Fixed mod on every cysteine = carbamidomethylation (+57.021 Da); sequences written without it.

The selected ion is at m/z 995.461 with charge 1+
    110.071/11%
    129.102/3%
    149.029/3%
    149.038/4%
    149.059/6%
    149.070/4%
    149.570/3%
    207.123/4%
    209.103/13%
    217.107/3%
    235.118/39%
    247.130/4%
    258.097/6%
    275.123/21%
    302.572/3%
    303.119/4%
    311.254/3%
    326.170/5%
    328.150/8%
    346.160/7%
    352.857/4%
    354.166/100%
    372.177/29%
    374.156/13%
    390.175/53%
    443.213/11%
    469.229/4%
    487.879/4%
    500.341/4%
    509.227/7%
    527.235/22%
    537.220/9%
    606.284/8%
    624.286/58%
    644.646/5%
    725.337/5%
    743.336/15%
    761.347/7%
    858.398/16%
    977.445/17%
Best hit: HPHPHHAY
Probability correct: 99%
Mods: none
Molecular formula: C46H58N16O10
Explained intensity: 62%
Bonds covered: 5 of 7
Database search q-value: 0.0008
Order not fixed by the main ion series: H6-Y8
Matched peaks:
624.286: y5+
390.175: y3+
235.118: b2+
372.177: b3+
527.235: y4+
275.123: internal HH
977.445: prec-H2O+
858.398: y7+
209.103: internal HA
443.213: internal PHHA
110.071: Imm-H
606.284: b5+
761.347: y6+
346.160: internal HHA
509.227: y4-H2O+
725.337: b6-H2O+
247.130: internal HH-CO
469.229: b4+
207.123: a2+

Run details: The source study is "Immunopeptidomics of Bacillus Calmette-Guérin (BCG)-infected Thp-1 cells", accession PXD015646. Sample details: organism: Homo sapiens infected with Mycobacterium bovis BCG; strain: THP-1; material: macrophage-like cells (PMA-differentiated); treatment: infection with BCG-GFP; extract: HLA class I-bound peptides (W6/32 immunoprecipitation); fraction: pooled odd HPLC fractions. No enzymatic digestion preceded the measurement of these peptides. The instrument was Orbitrap Fusion Lumos.